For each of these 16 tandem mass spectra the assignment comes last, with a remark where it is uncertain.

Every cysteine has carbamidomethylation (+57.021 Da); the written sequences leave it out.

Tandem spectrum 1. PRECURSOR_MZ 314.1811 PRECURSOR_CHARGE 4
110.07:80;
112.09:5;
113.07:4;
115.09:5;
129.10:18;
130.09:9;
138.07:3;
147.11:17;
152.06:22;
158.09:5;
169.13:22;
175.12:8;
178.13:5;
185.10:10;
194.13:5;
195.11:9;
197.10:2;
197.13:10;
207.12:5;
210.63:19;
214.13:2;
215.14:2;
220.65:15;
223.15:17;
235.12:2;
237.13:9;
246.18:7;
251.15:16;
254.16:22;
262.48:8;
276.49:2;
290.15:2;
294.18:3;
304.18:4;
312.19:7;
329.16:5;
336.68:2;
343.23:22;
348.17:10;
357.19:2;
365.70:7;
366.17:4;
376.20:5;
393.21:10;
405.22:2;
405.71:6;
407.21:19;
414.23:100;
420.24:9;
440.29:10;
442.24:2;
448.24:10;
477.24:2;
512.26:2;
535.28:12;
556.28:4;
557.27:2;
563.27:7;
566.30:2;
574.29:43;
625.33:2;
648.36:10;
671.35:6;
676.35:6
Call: HLDGRPHPPVK at M+1, almost certain
Elemental formula: C56H89N19O14 | Measured neutral mass: 1252.695 Da (M+1 peak) | Residues whose order the peaks leave open: H1-L2, G4-R5
Annotated peaks: y1 147.11, y2 246.18, y3 343.23, y4 440.29, y4++ 220.65, b2 251.15, b3 366.17, b5++ 290.15, b6 676.35, b7++ 407.21, y1-H2O 129.10, y1-NH3 130.09, b3-H2O 348.17, a2 223.15, a6 648.36, int PPV 294.18, int DGR 329.16, int LDGR 442.24, int GRPH 448.24, imm. H 110.07, imm. R-NH3 112.09

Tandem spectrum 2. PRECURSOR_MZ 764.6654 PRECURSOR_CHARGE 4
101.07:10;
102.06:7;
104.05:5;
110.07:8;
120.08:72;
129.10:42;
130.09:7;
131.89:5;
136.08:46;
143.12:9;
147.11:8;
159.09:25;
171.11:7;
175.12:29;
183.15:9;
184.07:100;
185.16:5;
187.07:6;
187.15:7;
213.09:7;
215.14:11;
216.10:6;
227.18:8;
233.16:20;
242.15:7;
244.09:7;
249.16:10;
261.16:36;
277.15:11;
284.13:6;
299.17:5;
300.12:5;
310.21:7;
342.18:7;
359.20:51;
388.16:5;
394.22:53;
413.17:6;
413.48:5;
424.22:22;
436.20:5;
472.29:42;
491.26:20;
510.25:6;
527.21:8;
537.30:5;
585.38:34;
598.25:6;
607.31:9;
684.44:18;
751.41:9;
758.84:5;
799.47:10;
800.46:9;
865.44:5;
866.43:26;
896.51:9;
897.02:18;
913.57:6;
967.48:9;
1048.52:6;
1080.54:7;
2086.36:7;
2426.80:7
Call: FLYLQPGEENAPDSPIKELLDVLLPSR at M+2, highly likely
Elemental formula: C140H221N33O43 | Measured neutral mass: 3054.632 Da (M+2 peak) | Residues whose order the peaks leave open: F1-L2, Q5-A11, P12-L20, P25-S26
Annotated peaks: y1 175.12, y3 359.20, y4 472.29, y5 585.38, y6 684.44, y7 799.47, y16++ 896.51, b2 261.16, b3 424.22, b4 537.30, y3-NH3 342.18, a2 233.16, int GE 187.07, int PD 213.09, int EN-CO 216.10, int LL 227.18, int LQ 242.15, int EN 244.09, int LY-CO 249.16, int LY 277.15, int PGE 284.13, int PGEE 413.17, int PDSPI 510.25, int PGEEN 527.21, int PGEENA 598.25, imm. Q 101.07, imm. E 102.06, imm. F 120.08, imm. Y 136.08, y16++ iso1 897.02

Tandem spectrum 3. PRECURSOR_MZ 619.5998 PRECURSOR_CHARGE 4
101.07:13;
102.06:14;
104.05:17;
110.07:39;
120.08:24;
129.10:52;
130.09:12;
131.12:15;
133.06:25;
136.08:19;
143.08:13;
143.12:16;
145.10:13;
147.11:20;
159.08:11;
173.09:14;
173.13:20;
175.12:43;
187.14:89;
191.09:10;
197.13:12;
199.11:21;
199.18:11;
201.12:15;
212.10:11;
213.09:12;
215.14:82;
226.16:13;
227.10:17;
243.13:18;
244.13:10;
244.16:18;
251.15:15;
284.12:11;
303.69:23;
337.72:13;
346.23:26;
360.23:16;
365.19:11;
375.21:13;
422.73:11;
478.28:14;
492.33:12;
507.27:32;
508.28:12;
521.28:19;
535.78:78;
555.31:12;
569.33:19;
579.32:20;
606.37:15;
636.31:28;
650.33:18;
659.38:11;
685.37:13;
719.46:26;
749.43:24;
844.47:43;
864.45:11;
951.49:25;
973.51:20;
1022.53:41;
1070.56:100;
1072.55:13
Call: KLIHNIIETAASIPEGQNELKR at M+1, highly likely
Elemental formula: C108H184N32O34 | Measured neutral mass: 2474.370 Da (M+1 peak) | Residues whose order the peaks leave open: K1-H4, I7-I13, G16-Q17, N18-K21
Annotated peaks: y1 175.12, y5 659.38, y7 844.47, y7++ 422.73, y8 973.51, y9 1070.56, y9++ 535.78, b4 492.33, b5 606.37, b5++ 303.69, b6 719.46, b6++ 360.23, int TAA 244.13, int PEG 284.12, int IHN 365.19, int LIHN 478.28, imm. Q 101.07, imm. E 102.06, imm. H 110.07

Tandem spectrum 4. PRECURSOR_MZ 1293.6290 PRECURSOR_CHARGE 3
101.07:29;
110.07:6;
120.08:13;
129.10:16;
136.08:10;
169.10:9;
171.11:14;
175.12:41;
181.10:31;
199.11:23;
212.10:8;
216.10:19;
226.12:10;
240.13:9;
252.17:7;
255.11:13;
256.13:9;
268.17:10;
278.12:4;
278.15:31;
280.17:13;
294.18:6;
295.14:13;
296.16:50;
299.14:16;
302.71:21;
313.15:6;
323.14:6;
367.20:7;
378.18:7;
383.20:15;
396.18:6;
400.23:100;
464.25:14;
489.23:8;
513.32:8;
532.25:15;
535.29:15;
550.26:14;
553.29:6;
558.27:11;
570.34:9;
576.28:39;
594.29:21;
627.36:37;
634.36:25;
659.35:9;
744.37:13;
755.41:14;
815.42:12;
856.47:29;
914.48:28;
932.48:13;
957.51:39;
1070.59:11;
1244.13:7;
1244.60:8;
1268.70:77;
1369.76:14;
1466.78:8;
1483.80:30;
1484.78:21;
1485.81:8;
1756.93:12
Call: TS(ph)QPPTPAAVSFGFQNNPTVSSVNTPTLTTQGGLPQR at M+1, less likely; alternatively TSQPPT(ph)PAAVSFGFQNNPTVSSVNTPTLTTQGGLPQR at M+1, less likely; alternatively T(ph)SQPPTPAAVSFGFQNNPTVSSVNTPTLTTQGGLPQR at M+1, less likely
Measured neutral mass: 3877.865 Da (M+1 peak)
Annotated peaks, assuming the first: y1 175.12, y3 400.23, y4 513.32, y5 570.34, y6 627.36, y7 755.41, y8 856.47, y9 957.51, y10 1070.59, y12 1268.70, y13 1369.76, y14 1483.80, y17 1756.93, y3-NH3 383.20, y14-NH3 1466.78, b3-H3PO4 299.14, b4-H3PO4 396.18, b6-H3PO4 594.29, b10-H3PO4 932.48, int PA 169.10, int AV 171.11, int PT-H2O 181.10, int PT 199.11, int NP 212.10, int NT 216.10, int QP 226.12, int PAA 240.13, int GLP 268.17, int PPT-H2O 278.15, int NPT-H2O 295.14, int PPT 296.16, int NPT 313.15, int PTPA 367.20, int PPTPA 464.25, int PPTPAA 535.29, imm. Q 101.07, imm. F 120.08

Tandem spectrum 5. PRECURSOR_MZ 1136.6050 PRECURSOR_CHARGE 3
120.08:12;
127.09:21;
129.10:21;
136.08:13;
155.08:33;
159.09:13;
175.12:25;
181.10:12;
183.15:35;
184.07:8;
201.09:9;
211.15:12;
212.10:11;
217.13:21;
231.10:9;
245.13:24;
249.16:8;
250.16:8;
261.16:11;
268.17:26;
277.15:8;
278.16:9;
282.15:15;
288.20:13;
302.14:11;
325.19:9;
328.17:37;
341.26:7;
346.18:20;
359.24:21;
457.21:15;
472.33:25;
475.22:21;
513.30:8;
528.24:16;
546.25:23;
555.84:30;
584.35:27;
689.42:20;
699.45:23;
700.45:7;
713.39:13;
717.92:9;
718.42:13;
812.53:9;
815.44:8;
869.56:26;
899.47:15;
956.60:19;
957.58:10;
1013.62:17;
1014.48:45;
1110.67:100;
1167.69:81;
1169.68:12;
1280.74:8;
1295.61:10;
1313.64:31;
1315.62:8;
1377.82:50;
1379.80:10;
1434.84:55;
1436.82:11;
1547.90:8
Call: KLVGDAEWDPTTPFTEAIGPLGPGSGINILALR at M+2, almost certain
Elemental formula: C155H245N39O47 | Measured neutral mass: 3406.793 Da (M+2 peak) | Residues whose order the peaks leave open: K1-V3, G4-D5, P10-T12, P13-I18, P20-L21, N28-I29
Annotated peaks: y1 175.12, y2 288.20, y3 359.24, y4 472.33, y6 699.45, y7 812.53, y8 869.56, y9 956.60, y10 1013.62, y11 1110.67, y11++ 555.84, y12 1167.69, y14 1377.82, y14++ 689.42, y15 1434.84, y15++ 717.92, b3 341.26, b5 513.30, b6 584.35, b7 713.39, b8 899.47, b9 1014.48, b12 1313.64, int GP-CO 127.09, int GP 155.08, int PL-CO 183.15, int AE 201.09, int PL 211.15, int GPG 212.10, int PF-CO 217.13, int TE 231.10, int PF 245.13, int IGP 268.17, int TEA 302.14, int GPLG 325.19, int TPF-H2O 328.17, int TPF 346.18, int PFTE 475.22, int PFTEA 546.25, imm. F 120.08, imm. W 159.09, y15++ iso1 718.42

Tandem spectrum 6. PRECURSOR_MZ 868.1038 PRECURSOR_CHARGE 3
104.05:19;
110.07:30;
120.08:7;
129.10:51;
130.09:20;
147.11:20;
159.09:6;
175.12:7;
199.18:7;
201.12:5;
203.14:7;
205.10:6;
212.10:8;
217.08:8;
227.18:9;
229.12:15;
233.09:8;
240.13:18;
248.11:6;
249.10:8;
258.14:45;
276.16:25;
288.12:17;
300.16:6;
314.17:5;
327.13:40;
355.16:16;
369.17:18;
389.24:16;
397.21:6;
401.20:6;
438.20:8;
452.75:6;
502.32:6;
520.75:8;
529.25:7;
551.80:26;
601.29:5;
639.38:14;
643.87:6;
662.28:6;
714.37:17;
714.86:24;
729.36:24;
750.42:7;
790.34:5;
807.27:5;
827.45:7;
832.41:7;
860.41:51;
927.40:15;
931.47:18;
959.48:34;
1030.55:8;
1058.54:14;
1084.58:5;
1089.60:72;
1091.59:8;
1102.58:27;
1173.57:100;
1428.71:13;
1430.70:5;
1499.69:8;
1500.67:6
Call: GRWETVMVVDPNDPTHQHLIEK at M+1, almost certain
Elemental formula: C114H177N33O35S | Measured neutral mass: 2601.290 Da (M+1 peak) | Residues whose order the peaks leave open: G1-E4, T5-V6, P11-D13, P14-T15, H16-Q17
Annotated peaks: y1 147.11, y2 276.16, y3 389.24, y4 502.32, y5 639.38, y7++ 452.75, y9 1102.58, y9++ 551.80, y12 1428.71, y12++ 714.86, b4 529.25, b6 729.36, b7 860.41, b8 959.48, b9 1058.54, b10 1173.57, b13 1499.69, y1-H2O 129.10, y1-NH3 130.09, y2-H2O 258.14, y6-NH3 750.42, y9-H2O 1084.58, a9 1030.55, int LI-CO 199.18, int TV 201.12, int PN 212.10, int LI 227.18, int VVD 314.17, int DPN 327.13, int PTHQHL 714.37, imm. M 104.05, imm. H 110.07, imm. W 159.09

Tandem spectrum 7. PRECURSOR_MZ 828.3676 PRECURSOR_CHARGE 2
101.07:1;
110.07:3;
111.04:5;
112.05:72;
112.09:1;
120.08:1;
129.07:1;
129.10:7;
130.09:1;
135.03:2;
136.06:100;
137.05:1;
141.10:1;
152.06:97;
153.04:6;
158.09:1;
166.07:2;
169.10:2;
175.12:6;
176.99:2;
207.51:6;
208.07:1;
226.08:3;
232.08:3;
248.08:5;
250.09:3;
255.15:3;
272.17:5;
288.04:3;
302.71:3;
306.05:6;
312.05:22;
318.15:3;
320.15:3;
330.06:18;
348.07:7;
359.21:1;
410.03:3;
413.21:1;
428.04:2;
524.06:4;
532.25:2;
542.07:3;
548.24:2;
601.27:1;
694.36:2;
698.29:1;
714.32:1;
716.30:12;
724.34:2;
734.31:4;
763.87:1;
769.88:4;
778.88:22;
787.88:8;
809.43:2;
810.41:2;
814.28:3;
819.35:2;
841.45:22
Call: SSSNRS(ph)DPGASAVSPR at M+1, more likely than not; alternatively S(ph)SSNRSDPGASAVSPR at M+1, less likely
Measured neutral mass: 1654.721 Da (M+1 peak)
Annotated peaks, assuming the first: y1 175.12, y2 272.17, y3 359.21, y9 841.45, b5 532.25, b7 814.28, y1-NH3 158.09, y2-NH3 255.15, b6-H3PO4 601.27, b7-H3PO4 716.30, precursor-H3PO4++ 778.88, precursor-NH3++ 819.35, imm. R-NH3 112.09

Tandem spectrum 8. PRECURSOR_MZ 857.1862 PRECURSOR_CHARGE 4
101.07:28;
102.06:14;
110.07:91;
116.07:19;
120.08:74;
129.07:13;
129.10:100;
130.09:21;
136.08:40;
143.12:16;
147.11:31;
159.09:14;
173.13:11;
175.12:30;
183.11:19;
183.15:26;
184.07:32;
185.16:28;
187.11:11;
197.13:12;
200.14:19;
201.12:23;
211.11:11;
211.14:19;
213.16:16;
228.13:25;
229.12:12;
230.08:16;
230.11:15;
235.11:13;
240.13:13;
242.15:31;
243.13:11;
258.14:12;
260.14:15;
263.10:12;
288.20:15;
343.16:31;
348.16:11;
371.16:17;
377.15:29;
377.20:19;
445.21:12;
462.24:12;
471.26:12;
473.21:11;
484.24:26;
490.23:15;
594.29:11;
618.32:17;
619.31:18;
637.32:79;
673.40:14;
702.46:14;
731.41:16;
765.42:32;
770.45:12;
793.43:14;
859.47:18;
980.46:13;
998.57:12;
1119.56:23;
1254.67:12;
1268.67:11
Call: KINDFIQVSDVEGLEHGAQLHLVEDPYTEK at M+2, highly likely
Elemental formula: C152H235N39O51 | Measured neutral mass: 3424.716 Da (M+2 peak) | Residues whose order the peaks leave open: K1-D4, V8-L22, V23-D25, P26-Y27, T28-E29
Annotated peaks: y1 147.11, y3 377.20, y5 637.32, y8 980.46, b4 471.26, b5 618.32, b6 731.41, b7 859.47, y1-H2O 129.10, y1-NH3 130.09, y2-H2O 258.14, y5-H2O 619.31, int IND 343.16, int NDF 377.15, int INDF 490.23, imm. Q 101.07, imm. E 102.06, imm. H 110.07, imm. F 120.08, imm. Y 136.08

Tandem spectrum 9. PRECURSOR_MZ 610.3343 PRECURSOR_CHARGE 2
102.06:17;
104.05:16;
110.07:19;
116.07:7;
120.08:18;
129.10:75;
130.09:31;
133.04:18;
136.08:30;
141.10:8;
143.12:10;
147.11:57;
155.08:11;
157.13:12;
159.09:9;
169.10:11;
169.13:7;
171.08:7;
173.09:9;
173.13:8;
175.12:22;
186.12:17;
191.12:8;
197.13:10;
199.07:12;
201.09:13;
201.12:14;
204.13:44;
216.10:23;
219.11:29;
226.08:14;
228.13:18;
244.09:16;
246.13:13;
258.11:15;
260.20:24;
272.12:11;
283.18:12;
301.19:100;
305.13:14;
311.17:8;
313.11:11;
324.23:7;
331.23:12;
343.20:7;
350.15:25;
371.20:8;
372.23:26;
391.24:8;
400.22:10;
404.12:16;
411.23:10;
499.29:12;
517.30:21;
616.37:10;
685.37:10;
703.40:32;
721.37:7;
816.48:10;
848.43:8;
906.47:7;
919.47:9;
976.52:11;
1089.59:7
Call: KGE(me)AVWYAPGK, highly likely; alternatively K(me)GEAVWYAPGK, less likely
Elemental formula: C58H86N14O15 | Measured neutral mass: 1218.654 Da | Residues whose order the peaks leave open: K1-G2, E3-A4
Annotated peaks, assuming the first: y1 147.11, y2 204.13, y3 301.19, y4 372.23, y6 721.37, b2 186.12, b4 400.22, b5 499.29, b6 685.37, b7 848.43, b8 919.47, y1-H2O 129.10, y1-NH3 130.09, y3-H2O 283.18, b2-NH3 169.10, b3-H2O 311.17, int GE(me)A 272.12, int GE(me)AV 371.20, imm. Y 136.08, imm. W 159.09

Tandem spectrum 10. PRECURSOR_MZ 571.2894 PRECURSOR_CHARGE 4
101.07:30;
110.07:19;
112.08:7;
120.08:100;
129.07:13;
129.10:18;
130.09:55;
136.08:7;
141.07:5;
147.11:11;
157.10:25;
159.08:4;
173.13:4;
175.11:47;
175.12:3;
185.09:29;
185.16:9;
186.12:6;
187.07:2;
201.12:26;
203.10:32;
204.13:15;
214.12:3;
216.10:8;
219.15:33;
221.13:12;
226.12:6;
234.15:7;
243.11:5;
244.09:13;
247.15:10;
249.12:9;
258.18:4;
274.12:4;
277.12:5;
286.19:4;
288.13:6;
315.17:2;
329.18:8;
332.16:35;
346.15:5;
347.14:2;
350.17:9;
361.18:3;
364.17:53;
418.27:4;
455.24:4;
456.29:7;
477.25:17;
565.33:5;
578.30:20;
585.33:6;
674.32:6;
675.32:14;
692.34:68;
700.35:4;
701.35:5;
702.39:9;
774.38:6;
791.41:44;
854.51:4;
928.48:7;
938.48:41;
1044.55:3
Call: GADINQTNHQSQTALHFIASK at M+1, highly likely
Elemental formula: C97H153N31O33 | Measured neutral mass: 2281.128 Da (M+1 peak) | Residues whose order the peaks leave open: G1-A2, I4-T7, N8-L15, I18-A19
Annotated peaks: y1 147.11, y2 234.15, y4 418.27, y5 565.33, y6 702.39, y14++ 791.41, b2 129.07, b3 244.09, y1-H2O 129.10, y1-NH3 130.09, y4-NH3++ 201.12, a2 101.07, a3 216.10, imm. H 110.07, imm. F 120.08

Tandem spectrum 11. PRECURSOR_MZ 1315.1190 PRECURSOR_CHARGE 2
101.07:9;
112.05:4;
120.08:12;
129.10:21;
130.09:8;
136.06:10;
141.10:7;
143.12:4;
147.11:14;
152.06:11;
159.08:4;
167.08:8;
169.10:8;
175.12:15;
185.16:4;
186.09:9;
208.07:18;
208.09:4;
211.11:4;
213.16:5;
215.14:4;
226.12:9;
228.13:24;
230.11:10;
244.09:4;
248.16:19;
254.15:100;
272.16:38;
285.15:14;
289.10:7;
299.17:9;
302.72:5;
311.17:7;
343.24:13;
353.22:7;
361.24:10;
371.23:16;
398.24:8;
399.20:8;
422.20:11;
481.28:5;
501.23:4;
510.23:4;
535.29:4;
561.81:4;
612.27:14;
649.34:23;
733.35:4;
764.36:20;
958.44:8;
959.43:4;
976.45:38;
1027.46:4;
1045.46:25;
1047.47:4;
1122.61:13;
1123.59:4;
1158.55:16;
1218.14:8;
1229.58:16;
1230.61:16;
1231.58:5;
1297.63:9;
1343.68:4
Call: GTIVQGLNDTSTLAIS(ph)PDDCQLTK at M+2, highly likely
Elemental formula: C106H180N29O44PS | Measured neutral mass: 2628.223 Da (M+2 peak) | Residues whose order the peaks leave open: G1-T2, Q5-S16, P17-D18, C20-Q21
Annotated peaks: y1 147.11, y2 248.16, y3 361.24, y5 649.34, y6 764.36, y8 976.45, b2 159.08, b3 272.16, b4 371.23, y1-H2O 129.10, y1-NH3 130.09, y3-H2O 343.24, y8-H2O 958.44, y9-H3PO4 1045.46, y10-H3PO4 1158.55, y11-H3PO4 1229.58, y18-H2O++ 1027.46, b3-H2O 254.15, b4-H2O 353.22, b5-H2O 481.28, int IV-CO 185.16, int QG 186.09, int IV 213.16, int TI 215.14, int VQ 228.13, int VQG 285.15, int CQ 289.10, int QGL 299.17, int IVQG 398.24, imm. Q 101.07

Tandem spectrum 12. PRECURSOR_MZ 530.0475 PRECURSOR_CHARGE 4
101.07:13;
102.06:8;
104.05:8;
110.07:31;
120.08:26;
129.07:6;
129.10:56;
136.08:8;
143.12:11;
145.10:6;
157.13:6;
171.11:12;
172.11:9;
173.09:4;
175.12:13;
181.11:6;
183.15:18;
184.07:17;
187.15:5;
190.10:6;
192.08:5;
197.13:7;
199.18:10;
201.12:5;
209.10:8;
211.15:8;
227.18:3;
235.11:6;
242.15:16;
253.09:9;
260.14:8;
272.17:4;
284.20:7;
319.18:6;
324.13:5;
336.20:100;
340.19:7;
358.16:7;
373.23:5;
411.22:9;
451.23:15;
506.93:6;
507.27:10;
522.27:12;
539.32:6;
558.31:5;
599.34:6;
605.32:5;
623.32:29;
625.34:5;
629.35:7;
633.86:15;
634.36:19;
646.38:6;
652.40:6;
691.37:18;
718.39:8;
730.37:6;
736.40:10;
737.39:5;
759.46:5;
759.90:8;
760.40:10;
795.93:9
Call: none found
Measured neutral mass: 2116.161 Da

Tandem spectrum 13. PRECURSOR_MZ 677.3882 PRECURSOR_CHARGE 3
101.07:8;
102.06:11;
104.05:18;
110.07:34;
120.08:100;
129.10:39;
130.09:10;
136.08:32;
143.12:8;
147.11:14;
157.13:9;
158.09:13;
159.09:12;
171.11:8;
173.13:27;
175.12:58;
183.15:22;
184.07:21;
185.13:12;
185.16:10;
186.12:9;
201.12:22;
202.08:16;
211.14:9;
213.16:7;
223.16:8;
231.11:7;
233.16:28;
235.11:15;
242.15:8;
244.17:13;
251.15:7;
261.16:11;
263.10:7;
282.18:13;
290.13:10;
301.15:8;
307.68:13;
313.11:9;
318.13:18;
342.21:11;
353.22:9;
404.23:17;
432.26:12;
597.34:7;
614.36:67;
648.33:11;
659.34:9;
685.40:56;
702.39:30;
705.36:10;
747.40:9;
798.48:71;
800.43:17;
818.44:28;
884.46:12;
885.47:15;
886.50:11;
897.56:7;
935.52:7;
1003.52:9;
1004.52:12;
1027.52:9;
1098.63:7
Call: EGLKYNIISNVIAPIAASR at M+1, almost certain
Elemental formula: C91H153N25O27 | Measured neutral mass: 2029.143 Da (M+1 peak) | Residues whose order the peaks leave open: E1-N6, S9-N10, P14-I15, A16-S18
Annotated peaks: y1 175.12, y4 404.23, y6 614.36, y6++ 307.68, y7 685.40, y8 798.48, y9 897.56, y11 1098.63, b6 705.36, b7 818.44, y1-NH3 158.09, y6-NH3 597.34, b7-H2O 800.43, a1 102.06, int IAP 282.18, int SNV 301.15, int APIA 353.22, imm. Y 136.08

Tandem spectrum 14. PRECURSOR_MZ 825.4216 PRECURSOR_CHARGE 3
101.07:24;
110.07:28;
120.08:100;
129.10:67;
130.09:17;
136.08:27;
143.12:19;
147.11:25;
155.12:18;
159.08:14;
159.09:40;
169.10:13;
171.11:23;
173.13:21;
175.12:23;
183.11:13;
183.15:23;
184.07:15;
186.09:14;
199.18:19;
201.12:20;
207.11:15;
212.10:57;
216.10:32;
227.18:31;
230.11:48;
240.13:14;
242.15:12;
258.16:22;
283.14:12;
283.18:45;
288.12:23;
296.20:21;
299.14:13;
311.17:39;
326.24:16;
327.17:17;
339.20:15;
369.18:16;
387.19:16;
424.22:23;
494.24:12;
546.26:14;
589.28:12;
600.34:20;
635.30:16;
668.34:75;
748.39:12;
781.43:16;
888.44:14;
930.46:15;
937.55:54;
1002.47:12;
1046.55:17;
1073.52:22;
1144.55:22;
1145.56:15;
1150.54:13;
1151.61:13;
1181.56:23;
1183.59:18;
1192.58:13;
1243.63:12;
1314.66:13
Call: AGTVWVNTYNALHHQLPFGGYK at M+1, highly likely
Elemental formula: C116H165N31O30 | Measured neutral mass: 2473.243 Da (M+1 peak) | Residues whose order the peaks leave open: A1-T3, V4-V6, N7-L12, H14-Q15, P17-F18, G19-Y21
Annotated peaks: y1 147.11, y4 424.22, y6 668.34, y7 781.43, y9 1046.55, y10 1183.59, y16++ 930.46, b3 230.11, y1-H2O 129.10, y1-NH3 130.09, b3-H2O 212.10, b4-H2O 311.17, a2 101.07, int GT 159.08, int TV-CO 173.13, int TV-H2O 183.11, int NA 186.09, int TV 201.12, int NT 216.10, int QL 242.15, int QLP 339.20, imm. H 110.07, imm. F 120.08, imm. Y 136.08, imm. W 159.09

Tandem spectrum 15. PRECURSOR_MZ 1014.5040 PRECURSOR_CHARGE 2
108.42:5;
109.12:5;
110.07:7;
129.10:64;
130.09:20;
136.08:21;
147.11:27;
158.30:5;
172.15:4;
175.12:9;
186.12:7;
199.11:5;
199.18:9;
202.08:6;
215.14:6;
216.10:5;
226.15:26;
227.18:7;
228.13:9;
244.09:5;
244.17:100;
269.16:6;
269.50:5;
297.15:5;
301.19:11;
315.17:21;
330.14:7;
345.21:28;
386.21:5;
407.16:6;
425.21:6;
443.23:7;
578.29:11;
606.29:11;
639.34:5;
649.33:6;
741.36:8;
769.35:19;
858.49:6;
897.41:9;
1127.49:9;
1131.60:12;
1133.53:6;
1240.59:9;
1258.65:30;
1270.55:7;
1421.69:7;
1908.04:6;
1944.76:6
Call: KADAGYYGAETINSQLTPK at M+1, highly likely
Elemental formula: C89H139N23O31 | Measured neutral mass: 2026.993 Da (M+1 peak) | Residues whose order the peaks leave open: K1-D3, G8-A9, E10-T11, N13-L16
Annotated peaks: y1 147.11, y2 244.17, y3 345.21, y12 1258.65, b3 315.17, b4 386.21, b5 443.23, b6 606.29, b7 769.35, b9 897.41, b11 1127.49, b12 1240.59, y1-H2O 129.10, y1-NH3 130.09, y2-H2O 226.15, b3-H2O 297.15, b5-H2O 425.21, a2 172.15, a6 578.29, a7 741.36, int TP 199.11, int NS 202.08, int TI 215.14, int SQ 216.10, int IN 228.13, int DAG 244.09, int NSQ 330.14, int DAGY 407.16, imm. Y 136.08

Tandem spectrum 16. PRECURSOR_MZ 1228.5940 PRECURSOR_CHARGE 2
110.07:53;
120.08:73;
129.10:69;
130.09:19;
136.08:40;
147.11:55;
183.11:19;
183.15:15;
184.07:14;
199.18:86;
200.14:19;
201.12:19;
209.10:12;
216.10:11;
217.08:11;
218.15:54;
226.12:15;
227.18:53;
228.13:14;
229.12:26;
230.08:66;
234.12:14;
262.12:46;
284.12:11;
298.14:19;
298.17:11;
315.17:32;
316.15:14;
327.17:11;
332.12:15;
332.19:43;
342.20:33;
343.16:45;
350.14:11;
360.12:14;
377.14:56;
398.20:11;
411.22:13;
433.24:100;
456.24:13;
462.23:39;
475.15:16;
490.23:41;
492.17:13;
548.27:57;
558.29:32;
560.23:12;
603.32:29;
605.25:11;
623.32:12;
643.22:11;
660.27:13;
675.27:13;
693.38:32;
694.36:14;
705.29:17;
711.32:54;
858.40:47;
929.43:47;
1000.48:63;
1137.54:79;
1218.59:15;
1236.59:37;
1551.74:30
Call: ILDNFDSVESVVHAAFYDTNAK at M+1, almost certain
Elemental formula: C110H163N27O37 | Measured neutral mass: 2455.173 Da (M+1 peak) | Residues whose order the peaks leave open: D6-V8, E9-V11
Annotated peaks: y1 147.11, y2 218.15, y3 332.19, y4 433.24, y5 548.27, y6 711.32, y7 858.40, y8 929.43, y9 1000.48, y10 1137.54, y11 1236.59, y14 1551.74, b2 227.18, b3 342.20, b4 456.24, b5 603.32, y1-H2O 129.10, y1-NH3 130.09, y2-H2O 200.14, y2-NH3 201.12, y3-NH3 315.17, y11-H2O 1218.59, a2 199.18, int HA 209.10, int TN 216.10, int ES 217.08, int LD 229.12, int DN 230.08, int NF-CO 234.12, int NF 262.12, int SVE-H2O 298.14, int SVE 316.15, int FDS-H2O 332.12, int LDN 343.16, int FDS 350.14, int DNF 377.14, int LDNF 490.23, int DNFD 492.17, imm. H 110.07, imm. F 120.08, imm. Y 136.08

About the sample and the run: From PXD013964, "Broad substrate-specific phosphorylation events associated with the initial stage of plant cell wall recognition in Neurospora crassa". In terms of species, the sample is from Neurospora crassa. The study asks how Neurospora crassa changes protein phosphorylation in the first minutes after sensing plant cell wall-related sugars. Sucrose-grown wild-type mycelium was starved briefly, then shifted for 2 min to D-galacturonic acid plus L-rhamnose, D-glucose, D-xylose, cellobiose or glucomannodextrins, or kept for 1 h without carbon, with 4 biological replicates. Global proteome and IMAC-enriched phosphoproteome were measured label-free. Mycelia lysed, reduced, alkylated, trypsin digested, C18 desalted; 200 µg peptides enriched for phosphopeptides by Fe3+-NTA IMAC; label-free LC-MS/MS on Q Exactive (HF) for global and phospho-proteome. The peptides come from proteins digested with trypsin.